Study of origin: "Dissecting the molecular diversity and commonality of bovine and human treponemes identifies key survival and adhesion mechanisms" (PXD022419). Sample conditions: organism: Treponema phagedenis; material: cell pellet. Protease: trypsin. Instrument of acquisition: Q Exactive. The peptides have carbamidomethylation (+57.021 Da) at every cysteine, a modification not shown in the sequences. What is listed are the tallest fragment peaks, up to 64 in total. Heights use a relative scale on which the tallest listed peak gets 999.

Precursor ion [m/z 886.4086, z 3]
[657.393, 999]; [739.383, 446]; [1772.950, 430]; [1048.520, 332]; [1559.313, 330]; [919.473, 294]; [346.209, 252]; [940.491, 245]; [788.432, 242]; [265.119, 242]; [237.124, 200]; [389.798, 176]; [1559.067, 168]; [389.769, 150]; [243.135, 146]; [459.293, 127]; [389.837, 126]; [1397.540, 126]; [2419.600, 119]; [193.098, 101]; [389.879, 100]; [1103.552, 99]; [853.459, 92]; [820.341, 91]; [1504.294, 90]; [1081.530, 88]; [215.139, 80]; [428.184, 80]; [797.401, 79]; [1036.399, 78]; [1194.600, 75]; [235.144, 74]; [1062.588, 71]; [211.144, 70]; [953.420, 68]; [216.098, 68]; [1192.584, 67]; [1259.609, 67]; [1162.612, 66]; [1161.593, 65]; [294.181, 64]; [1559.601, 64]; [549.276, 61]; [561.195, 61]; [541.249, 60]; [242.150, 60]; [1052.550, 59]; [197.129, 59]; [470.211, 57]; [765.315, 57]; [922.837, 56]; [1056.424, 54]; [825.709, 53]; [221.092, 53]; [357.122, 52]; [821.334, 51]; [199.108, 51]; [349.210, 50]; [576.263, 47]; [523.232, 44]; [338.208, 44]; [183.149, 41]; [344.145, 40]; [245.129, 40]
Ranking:
  GYENNPDTYVDEVIEMMPTIAQK (90%)
Mods: none
Monoisotopic mass: 2656.2037 Da
Precursor error: +0.1 ppm
Backbone bonds with an ion: 9 of 22
Assigned peaks:
193.098 → a2
221.092 → b2
344.145 → int. VDE
346.209 → y3
459.293 → y4
561.195 → b5-NH3
576.263 → int. PDTYV
657.393 → y6
788.432 → y7
919.473 → y8
1036.399 → b9-H2O
1048.520 → y9
1161.593 → y10
1397.540 → b12